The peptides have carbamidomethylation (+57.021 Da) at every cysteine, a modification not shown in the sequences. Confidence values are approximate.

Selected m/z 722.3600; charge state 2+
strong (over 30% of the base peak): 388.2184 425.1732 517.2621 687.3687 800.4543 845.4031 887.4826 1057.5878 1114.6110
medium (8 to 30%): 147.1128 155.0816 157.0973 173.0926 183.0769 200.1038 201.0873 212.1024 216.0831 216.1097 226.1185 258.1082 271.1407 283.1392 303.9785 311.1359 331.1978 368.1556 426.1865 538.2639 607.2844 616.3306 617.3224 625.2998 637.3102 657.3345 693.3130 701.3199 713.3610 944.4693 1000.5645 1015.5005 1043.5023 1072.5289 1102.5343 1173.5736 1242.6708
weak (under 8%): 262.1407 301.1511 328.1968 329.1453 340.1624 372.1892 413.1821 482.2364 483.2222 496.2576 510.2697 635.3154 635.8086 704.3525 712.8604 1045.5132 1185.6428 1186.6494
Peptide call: GVNTGAVGSYIYDK - 99%
Chemical formula: C64H98N16O22
Precursor mass error: +0.9 ppm
Backbone bonds with an ion: 8 of 13
Protein match: Cysteine-rich protein 2 (CRIP2, Q0VFX8)
Protein positions: 187-200
Species: Bos taurus
Order not fixed by the main ion series: G1-V2, G8-Y12
Peak assignments: 147.11 (y1), 262.14 (y2), 845.40 (y7), 944.47 (y8), 1015.50 (y9), 1072.53 (y10), 1173.57 (y11), 157.10 (b2), 271.14 (b3), 372.19 (b4), 635.32 (y12-H2O++), 635.81 (y12-NH3++), 482.24 (b6-H2O), 483.22 (b6-NH3), 713.36 (precursor-H2O++)
Looks chimeric with: EAGAGGLSIAVEGPSK (2+), giving 201.09 (b2), 258.11 (b3), 329.15 (b4), 331.20 (y3), 388.22 (y4), 517.26 (y5), 616.33 (y6), 687.37 (y7), 800.45 (y8), 887.48 (y9), 1000.56 (y10), 1057.59 (y11), 1114.61 (y12), 1185.64 (y13), 1242.67 (y14)

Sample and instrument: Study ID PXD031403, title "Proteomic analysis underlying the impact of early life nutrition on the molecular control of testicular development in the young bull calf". The sample was prepared from Bos taurus. Sample details: material: testes parenchyma. The protein sample was treated with trypsin for digestion. MS instrument: Q Exactive | fragmentation: HCD.